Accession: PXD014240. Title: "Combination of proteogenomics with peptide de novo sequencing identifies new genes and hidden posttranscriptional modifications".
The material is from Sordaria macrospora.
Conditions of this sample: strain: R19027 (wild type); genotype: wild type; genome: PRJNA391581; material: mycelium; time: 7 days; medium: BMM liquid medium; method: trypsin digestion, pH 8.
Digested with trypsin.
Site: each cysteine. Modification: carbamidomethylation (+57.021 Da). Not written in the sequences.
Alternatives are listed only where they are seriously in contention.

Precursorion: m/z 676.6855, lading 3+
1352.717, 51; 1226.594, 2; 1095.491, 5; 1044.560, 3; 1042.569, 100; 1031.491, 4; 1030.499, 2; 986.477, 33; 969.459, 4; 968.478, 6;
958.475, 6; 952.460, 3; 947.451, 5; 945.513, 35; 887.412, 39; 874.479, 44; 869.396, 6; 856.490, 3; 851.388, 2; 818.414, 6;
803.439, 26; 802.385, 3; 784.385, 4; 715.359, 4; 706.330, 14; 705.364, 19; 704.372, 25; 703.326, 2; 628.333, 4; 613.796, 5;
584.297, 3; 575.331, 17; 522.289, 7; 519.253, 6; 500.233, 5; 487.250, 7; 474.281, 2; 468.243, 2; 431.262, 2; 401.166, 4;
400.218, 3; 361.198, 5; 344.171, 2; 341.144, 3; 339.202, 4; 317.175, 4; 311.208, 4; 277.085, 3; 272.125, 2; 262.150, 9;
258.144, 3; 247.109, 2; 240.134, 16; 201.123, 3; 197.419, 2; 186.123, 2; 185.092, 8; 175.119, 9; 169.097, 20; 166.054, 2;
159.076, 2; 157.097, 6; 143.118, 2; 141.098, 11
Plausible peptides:
#1 SPSSKPSSEVPAAVETLWR: 0.99
Modified residues: none; Molecular formula: C89H142N24O30; Theoretical neutral mass: 2027.0324 Da; Neutral mass: 2027.035 Da
Ion assignments:
1352.717, 51 (none); 1226.594, 2 (none); 1095.491, 5 (none); 1044.560, 3 (none); 1042.569, 100 (y9); 1031.491, 4 (none); 1030.499, 2 (none); 986.477, 33 (b10); 969.459, 4 (b10-NH3); 968.478, 6 (b10-H2O);
958.475, 6 (none); 952.460, 3 (none); 947.451, 5 (none); 945.513, 35 (y8); 887.412, 39 (b9); 874.479, 44 (y7); 869.396, 6 (b9-H2O); 856.490, 3 (none); 851.388, 2 (none); 818.414, 6 (none);
803.439, 26 (y6); 802.385, 3 (none); 784.385, 4 (none); 715.359, 4 (none); 706.330, 14 (none); 705.364, 19 (none); 704.372, 25 (y5); 703.326, 2 (none); 628.333, 4 (none); 613.796, 5 (none);
584.297, 3 (b6); 575.331, 17 (y4); 522.289, 7 (none); 519.253, 6 (none); 500.233, 5 (int PSSEV); 487.250, 7 (b5); 474.281, 2 (y3); 468.243, 2 (int PAAVE); 431.262, 2 (none); 401.166, 4 (int PSSE);
400.218, 3 (int PSSK); 361.198, 5 (y2); 344.171, 2 (y2-NH3); 341.144, 3 (b4-H2O); 339.202, 4 (int VPAA); 317.175, 4 (none); 311.208, 4 (none); 277.085, 3 (none); 272.125, 2 (b3); 262.150, 9 (none);
258.144, 3 (none); 247.109, 2 (none); 240.134, 16 (int PAA); 201.123, 3 (none); 197.419, 2 (none); 186.123, 2 (none); 185.092, 8 (b2); 175.119, 9 (y1); 169.097, 20 (int PA); 166.054, 2 (none);
159.076, 2 (none); 157.097, 6 (a2); 143.118, 2 (none); 141.098, 11 (none)